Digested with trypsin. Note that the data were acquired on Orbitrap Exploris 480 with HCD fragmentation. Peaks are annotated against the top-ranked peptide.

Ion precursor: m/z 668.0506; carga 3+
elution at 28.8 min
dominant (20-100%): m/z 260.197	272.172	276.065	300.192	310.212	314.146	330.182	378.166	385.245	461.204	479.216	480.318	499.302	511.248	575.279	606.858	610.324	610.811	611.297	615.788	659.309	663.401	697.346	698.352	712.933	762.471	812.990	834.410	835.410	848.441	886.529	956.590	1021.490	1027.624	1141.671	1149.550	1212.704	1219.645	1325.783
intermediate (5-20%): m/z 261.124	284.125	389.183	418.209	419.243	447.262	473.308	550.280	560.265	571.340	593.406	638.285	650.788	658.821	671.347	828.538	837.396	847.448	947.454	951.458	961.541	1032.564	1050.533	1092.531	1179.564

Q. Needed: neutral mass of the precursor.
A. 2001.130 Da, obtained as 3 × (m/z − 1.00728).

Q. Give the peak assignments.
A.
260.197,y2
300.192,int TVV
314.146,int ANAG
378.166,b3
447.262,int FTVV
461.204,b4-18
473.308,y4
479.216,b4
560.265,b5-18
571.340,y11^2
606.858,y12^2
663.401,y13^2
712.933,y14^2
762.471,y15^2
812.990,y16^2
828.538,y7
886.529,y17^2
956.590,y9
1027.624,y10
1141.671,y11
1212.704,y12
1325.783,y13

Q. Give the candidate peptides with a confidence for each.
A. TEFTVVLANAGANKINVIK [0.99]